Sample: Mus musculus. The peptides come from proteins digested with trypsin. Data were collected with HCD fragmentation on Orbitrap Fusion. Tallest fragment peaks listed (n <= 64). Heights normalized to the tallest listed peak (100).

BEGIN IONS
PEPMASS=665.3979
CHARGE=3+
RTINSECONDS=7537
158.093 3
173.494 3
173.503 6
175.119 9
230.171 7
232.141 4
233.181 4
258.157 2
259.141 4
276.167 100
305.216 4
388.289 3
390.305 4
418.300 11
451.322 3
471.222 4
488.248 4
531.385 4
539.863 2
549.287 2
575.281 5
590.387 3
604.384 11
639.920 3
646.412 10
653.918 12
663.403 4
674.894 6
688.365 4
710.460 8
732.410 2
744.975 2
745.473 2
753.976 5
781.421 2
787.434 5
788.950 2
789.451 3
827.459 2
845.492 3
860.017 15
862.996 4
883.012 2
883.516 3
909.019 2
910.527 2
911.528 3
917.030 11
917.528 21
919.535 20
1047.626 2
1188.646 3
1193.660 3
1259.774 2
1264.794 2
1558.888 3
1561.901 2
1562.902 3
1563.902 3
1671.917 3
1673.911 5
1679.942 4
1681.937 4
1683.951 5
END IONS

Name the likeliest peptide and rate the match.
(tmtpro)-LIDK(tmtpro)EVISPDTR - 0.99

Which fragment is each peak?
158.093 (y1-NH3+), 175.119 (y1+), 258.157 (y2-H2O+), 259.141 (y2-NH3+), 276.167 (y2+), 305.216 (tag ion), 390.305 (a1+), 418.300 (b1+), 471.222 (y4-NH3+), 488.248 (y4+), 531.385 (b2+), 539.863 (b4++), 575.281 (y5+), 604.384 (b5++), 646.412 (b3+), 653.918 (b6++), 674.894 (y9++), 688.365 (y6+), 710.460 (b7++), 732.410 (y10++), 744.975 (b8-H2O++), 745.473 (b8-H2O++ iso1), 753.976 (b8++), 787.434 (y7+), 788.950 (y11++), 789.451 (y11++ iso1), 860.017 (b10++), 1558.888 (y11-H2O+)

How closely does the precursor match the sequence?
+0.7 ppm, based on a calculated m/z of 665.3974.

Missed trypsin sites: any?
The number of missed sites is 1: after K4.